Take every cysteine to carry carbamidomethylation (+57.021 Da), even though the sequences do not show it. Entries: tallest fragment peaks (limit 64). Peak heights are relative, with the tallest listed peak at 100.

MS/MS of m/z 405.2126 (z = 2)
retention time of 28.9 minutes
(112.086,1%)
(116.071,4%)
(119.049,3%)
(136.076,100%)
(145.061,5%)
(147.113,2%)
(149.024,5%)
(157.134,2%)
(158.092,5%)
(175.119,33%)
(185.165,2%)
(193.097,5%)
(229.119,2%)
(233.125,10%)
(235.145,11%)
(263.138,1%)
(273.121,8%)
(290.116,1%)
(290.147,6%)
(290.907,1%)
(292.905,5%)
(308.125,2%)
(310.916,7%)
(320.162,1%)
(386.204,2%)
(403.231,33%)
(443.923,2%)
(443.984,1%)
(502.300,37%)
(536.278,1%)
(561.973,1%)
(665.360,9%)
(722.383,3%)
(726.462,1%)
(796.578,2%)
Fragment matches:
- 175.119: y1+ +R
- 290.147: y2+ +D
- 403.231: y3+ +L
- 502.300: y4+ +V
- 665.360: y5+ +Y
- 722.383: y6+ +G
- 145.061: b2+ +SG
- 308.125: b3+ +Y
- 158.092: y1-NH3+
- 273.121: y2-NH3+
- 386.204: y3-NH3+
- 290.116: b3-H2O+
- 229.119: LD internal
- 235.145: YV-CO internal
- 263.138: YV internal
- 320.162: GYV internal
- 112.086: immonium R-NH3
- 136.076: immonium Y
Candidate peptides: {"SGYVLDR": 0.99}
Molecular formula: C35H56N10O12 | Bonds covered: 6 of 6 | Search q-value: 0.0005 | Protein match: Multiple sugar transport system substrate-binding protein (HMPREF9195_01391, A0AA87NRL8) | Precursor neutral mass: 808.411 Da

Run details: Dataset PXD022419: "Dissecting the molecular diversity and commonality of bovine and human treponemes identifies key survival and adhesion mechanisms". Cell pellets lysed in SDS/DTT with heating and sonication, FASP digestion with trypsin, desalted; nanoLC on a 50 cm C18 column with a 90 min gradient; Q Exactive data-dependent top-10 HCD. Conditions of this sample: material: cell pellet. The protease here was trypsin. Acquisition instrument: Q Exactive.